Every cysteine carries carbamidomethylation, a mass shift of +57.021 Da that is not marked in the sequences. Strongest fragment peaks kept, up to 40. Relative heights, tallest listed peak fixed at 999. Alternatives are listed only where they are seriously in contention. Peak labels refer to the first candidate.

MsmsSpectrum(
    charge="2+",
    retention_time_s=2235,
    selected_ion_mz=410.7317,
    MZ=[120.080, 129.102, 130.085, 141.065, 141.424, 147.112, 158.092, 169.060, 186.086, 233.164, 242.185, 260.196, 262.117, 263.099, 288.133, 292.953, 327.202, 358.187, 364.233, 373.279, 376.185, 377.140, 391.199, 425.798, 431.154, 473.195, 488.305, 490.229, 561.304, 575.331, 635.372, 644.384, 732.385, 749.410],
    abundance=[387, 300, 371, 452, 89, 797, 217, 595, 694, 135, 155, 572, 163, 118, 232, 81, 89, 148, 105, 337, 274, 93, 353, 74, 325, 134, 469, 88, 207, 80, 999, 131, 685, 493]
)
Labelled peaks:
147.112 → y1
260.196 → y2
373.279 → y3
488.305 → y4
635.372 → y5
749.410 → y6
186.086 → b2
129.102 → y1-H2O
130.085 → y1-NH3
242.185 → y2-H2O
732.385 → y6-NH3
169.060 → b2-NH3
431.154 → b4-NH3
158.092 → a2
262.117 → internal NF
263.099 → internal FD
376.185 → internal FDI
490.229 → internal NFDI
120.080 → F immonium
Rank 1: ANFDILK
Confidence: 99%
Molecular formula: C38H61N9O11 | Monoisotopic mass: 819.4491 Da | Cleavages seen: 6 of 6 | Observed mass: 819.449 Da

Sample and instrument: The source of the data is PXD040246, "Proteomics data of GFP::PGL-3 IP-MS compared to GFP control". Taxon: Caenorhabditis elegans. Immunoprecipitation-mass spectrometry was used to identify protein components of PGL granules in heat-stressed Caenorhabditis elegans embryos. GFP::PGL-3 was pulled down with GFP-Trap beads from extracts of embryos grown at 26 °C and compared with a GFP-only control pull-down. Sample conditions: material: embryos; treatment: heat stress (26 °C); extract: GFP-Trap immunoprecipitation. The sample was digested using trypsin. Instrument: Orbitrap Exploris 480 (fragmentation by HCD).